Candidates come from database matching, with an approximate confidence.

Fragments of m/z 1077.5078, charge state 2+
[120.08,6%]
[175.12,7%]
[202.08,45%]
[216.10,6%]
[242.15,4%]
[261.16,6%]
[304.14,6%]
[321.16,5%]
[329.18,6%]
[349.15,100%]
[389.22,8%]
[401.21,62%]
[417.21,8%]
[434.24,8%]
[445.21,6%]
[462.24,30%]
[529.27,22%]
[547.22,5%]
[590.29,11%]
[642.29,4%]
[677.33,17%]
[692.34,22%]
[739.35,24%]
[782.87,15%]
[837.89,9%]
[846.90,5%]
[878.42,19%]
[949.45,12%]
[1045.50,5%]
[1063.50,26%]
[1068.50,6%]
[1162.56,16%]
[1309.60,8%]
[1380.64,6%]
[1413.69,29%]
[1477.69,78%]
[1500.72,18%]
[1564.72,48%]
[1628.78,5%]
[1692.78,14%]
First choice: SNFLQSPAM(ox)VNAWYQPER
Confidence in the match: 0.99
Modified residues: oxidation on M9
Bond coverage: 15 of 17
Order not fixed by the main ion series: S1-N2, P16-E17
Ion assignments:
[120.08,6%] imm(F)
[175.12,7%] y1
[202.08,45%] b2
[216.10,6%] internal QS
[242.15,4%] internal LQ
[261.16,6%] none
[304.14,6%] none
[321.16,5%] a3
[329.18,6%] internal LQS
[349.15,100%] b3
[389.22,8%] internal FLQ
[401.21,62%] y3
[417.21,8%] none
[434.24,8%] a4
[445.21,6%] b4-NH3
[462.24,30%] b4
[529.27,22%] y4
[547.22,5%] none
[590.29,11%] b5
[642.29,4%] none
[677.33,17%] b6
[692.34,22%] y5
[739.35,24%] y12(2+)
[782.87,15%] y13(2+)
[837.89,9%] y14-H2O(2+)
[846.90,5%] y14(2+)
[878.42,19%] y6
[949.45,12%] y7
[1045.50,5%] prec-CH4SO(2+)
[1063.50,26%] y8
[1068.50,6%] prec-H2O(2+)
[1162.56,16%] y9
[1309.60,8%] y10
[1380.64,6%] y11
[1413.69,29%] y12-CH4SO
[1477.69,78%] y12
[1500.72,18%] y13-CH4SO
[1564.72,48%] y13
[1628.78,5%] y14-CH4SO
[1692.78,14%] y14

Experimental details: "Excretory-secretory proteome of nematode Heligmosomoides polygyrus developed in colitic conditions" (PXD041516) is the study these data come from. Origin (species): Heligmosomoides polygyrus bakeri. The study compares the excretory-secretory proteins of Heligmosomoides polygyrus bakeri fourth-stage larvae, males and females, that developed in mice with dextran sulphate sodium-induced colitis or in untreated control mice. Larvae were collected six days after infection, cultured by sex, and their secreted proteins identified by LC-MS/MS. Sample conditions: material: excretory-secretory products; time: L4 stage (6 days post infection). Digestion of the proteins employed trypsin. The instrument used was LTQ Orbitrap Elite.